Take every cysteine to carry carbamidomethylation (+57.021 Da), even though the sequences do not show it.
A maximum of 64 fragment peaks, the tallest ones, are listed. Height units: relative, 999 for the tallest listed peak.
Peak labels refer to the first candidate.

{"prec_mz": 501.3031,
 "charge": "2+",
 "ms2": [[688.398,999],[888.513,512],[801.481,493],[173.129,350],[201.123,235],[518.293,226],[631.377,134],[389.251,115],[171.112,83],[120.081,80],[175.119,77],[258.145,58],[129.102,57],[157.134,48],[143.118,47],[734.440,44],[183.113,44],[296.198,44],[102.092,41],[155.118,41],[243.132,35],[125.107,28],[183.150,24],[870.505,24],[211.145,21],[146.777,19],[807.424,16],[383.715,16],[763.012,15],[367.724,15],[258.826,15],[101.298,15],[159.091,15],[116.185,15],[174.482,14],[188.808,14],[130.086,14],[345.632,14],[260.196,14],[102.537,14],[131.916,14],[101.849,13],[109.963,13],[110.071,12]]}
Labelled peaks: 175.119 = y1, 389.251 = y3, 518.293 = y4, 631.377 = y5, 688.398 = y6, 801.481 = y7, 888.513 = y8, 201.123 = b2, 870.505 = y8-18, 183.113 = b2-18, 296.198 = b3-18, 173.129 = a2, 143.118 = internal-LG-28, 171.112 = internal-LG, 243.132 = internal-LE, 258.145 = internal-SLG
Suggested sequence: LSLGLETLR, probability 0.99
Formula: C44H80N12O14; Calculated monoisotopic mass: 1000.5917 Da; Error: -0.0 ppm; Explained intensity: 84%; Cleavages seen: 7 of 8; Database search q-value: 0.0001; Order not shown by the fragments: T7-L8

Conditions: Taxon: Danio rerio. Conditions of this sample: material: larval heads. Proteins were subjected to digestion with trypsin. Note that the instrument was Q Exactive. Charge deconvolution was applied to those fragments whose charge was readable.